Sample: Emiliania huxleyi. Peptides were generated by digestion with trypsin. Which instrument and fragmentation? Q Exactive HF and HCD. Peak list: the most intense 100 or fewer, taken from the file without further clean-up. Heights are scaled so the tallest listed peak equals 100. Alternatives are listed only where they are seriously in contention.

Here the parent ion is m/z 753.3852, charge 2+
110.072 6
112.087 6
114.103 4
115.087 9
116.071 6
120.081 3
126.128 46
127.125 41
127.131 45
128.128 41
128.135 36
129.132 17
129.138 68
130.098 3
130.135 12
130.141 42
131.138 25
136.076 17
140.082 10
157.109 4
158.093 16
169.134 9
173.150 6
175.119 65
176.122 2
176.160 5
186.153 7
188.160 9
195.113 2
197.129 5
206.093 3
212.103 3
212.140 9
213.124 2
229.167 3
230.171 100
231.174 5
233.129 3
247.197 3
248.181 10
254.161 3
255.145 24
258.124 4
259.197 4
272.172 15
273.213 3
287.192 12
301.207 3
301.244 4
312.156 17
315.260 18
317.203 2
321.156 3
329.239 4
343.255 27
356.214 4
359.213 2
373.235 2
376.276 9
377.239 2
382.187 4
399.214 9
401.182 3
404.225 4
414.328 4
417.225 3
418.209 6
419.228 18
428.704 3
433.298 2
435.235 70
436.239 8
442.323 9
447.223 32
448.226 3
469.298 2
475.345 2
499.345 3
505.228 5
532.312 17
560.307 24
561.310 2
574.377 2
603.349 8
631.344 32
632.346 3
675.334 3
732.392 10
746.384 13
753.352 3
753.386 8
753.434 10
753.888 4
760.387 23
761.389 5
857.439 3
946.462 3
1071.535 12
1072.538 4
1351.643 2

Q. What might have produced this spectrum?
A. (tmt)-GC(cam)LAEPVDYPR
P(correct): 99%

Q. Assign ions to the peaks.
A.
175.119,y(1)
272.172,y(2)
435.235,y(3)
746.384,y(6)
946.462,y(8)
287.192,b(1)
447.223,b(2)
560.307,b(3)
631.344,b(4)
760.387,b(5)
857.439,b(6)
1071.535,b(8)
157.109,y(1)-H2O
158.093,y(1)-NH3
254.161,y(2)-H2O
255.145,y(2)-NH3
417.225,y(3)-H2O
418.209,y(3)-NH3
259.197,a(1)
419.228,a(2)
532.312,a(3)
603.349,a(4)
732.392,a(5)
753.386,p++
169.134,PV-CO internal
197.129,PV internal
312.156,PVD internal
112.087,R-NH3 immonium
136.076,Y immonium
230.171,whole tag
126.128,reporter
127.125,reporter
127.131,reporter
128.128,reporter
128.135,reporter
129.132,reporter
129.138,reporter
130.135,reporter
130.141,reporter
131.138,reporter
176.122,y(1) isotope
231.174,whole tag isotope
436.239,y(3) isotope
448.226,b(2) isotope
561.310,b(3) isotope
632.346,b(4) isotope
753.888,p++ isotope
761.389,b(5) isotope
1072.538,b(8) isotope

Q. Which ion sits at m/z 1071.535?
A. m/z 1071.535 is identified as b(8), representing the first 8 residues (GCLAEPVD), charge 1+.

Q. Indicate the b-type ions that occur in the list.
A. b1, b2, b3, b4, b5, b6 and b8.

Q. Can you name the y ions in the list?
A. y1, y2, y3, y6 and y8.

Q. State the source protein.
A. Light harvesting protein (Lhcf29, R1D667), residues 47 to 57; the same sequence is also encoded elsewhere (other genes: 1).